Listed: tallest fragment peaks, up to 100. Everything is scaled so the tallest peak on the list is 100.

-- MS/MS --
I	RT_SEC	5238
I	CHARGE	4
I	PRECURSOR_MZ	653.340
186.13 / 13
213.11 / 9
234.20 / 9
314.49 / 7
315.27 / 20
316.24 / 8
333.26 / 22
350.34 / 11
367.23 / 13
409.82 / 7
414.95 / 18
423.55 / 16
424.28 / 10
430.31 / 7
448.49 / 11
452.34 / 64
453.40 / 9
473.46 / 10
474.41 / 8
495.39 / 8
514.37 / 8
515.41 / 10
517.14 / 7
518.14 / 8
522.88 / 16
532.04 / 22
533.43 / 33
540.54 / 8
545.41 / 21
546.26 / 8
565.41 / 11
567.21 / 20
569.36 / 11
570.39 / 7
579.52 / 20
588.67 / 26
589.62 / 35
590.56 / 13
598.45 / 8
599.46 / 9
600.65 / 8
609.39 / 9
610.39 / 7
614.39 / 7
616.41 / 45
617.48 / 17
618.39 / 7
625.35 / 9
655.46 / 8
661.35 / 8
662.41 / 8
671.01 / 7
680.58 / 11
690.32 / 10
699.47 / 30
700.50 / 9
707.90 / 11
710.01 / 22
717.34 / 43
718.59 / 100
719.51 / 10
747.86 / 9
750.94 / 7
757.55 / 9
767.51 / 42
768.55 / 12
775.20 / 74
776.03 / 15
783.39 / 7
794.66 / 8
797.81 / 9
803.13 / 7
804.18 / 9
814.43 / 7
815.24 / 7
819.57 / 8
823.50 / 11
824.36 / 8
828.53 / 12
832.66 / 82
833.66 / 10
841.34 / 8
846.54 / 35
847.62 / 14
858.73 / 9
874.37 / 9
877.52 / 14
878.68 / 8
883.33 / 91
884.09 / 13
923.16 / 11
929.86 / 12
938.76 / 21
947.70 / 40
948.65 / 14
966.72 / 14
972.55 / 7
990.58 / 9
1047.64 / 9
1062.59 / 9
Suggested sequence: GKFPDATETDLQELVAKLSDFASK (high, 99%)
Modifications: none | Molecular formula: C116H184N28O40 | Backbone bonds with an ion: 16 of 23 | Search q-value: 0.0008 | Precursor neutral mass: 2609.331 Da
Annotation: {"718.59": "y13^2", "883.33": "y16^2", "832.66": "y15^2", "775.20": "y14^2", "452.34": "y4", "616.41": "b6", "767.51": "y7", "947.70": "y17^2", "846.54": "b8", "533.43": "y10^2", "699.47": "b7-H2O", "333.26": "b3", "532.04": "b10^2", "545.41": "b5", "315.27": "b3-H2O", "617.48": "b6 iso1", "966.72": "y9", "847.62": "b8 iso1", "877.52": "y8-H2O", "186.13": "b2", "768.55": "y7 iso1", "448.49": "y8^2", "700.50": "b7-H2O iso1", "453.40": "y4 iso1", "1062.59": "b10", "858.73": "b16^2", "1047.64": "y10-H2O", "234.20": "y2", "878.68": "y8-H2O iso1", "546.26": "b5 iso1", "430.31": "b4"}

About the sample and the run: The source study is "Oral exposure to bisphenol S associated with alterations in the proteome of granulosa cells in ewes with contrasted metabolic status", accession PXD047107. The sample was sourced from Ovis aries. The study examines how chronic oral bisphenol S exposure (0 or 50 µg/kg/day) affects the granulosa cell proteome of ewes on restricted or well-fed diets, in a 2x2 design with 4 pooled biological replicates per group. Recorded for this sample: strain: Ile-de-France; material: granulosa cells from preovulatory follicles; fraction: gel band 2. The protein sample was treated with trypsin for digestion. Spectrometer: LTQ Orbitrap Velos. Fragment m/z values are accurate only to about 0.5.